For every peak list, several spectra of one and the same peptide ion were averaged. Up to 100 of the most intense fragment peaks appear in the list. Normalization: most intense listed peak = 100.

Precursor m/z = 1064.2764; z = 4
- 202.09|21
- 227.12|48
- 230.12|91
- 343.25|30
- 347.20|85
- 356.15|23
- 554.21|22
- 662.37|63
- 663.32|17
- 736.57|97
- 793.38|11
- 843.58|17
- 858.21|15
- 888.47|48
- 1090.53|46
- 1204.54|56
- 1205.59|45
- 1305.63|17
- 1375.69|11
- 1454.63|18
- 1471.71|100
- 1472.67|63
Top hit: DNLPEELNFKPVADAIFNGGLVGEN[Deamidated]GAPGINSDIITVDGDR (confidence 0.30); else DNLPEELNFKPVADAIFN[Deamidated]GGLVGENGAPGINSDIITVDGDR (confidence 0.15); else DNLPEELNFKPVADAIFNGGLVGENGAPGIN[Deamidated]SDIITVDGDR (confidence 0.10); else something unlisted (confidence 0.45)
The fragments leave the site open.
Peaks accounted for for the first candidate: [(202.09, "a2"), (230.12, "b2"), (343.25, "b3"), (347.20, "y3"), (662.37, "y6"), (663.32, "y6+i"), (736.57, "y14^2"), (793.38, "b7-18"), (858.21, "y17^2"), (888.47, "y8"), (1090.53, "y10"), (1204.54, "y11"), (1205.59, "y11+i"), (1454.63, "y14-17"), (1471.71, "y14"), (1472.67, "y14+i")]

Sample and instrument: Species of origin: Escherichia coli. Fragmented by HCD. Fragment tolerance: 0.5 m/z.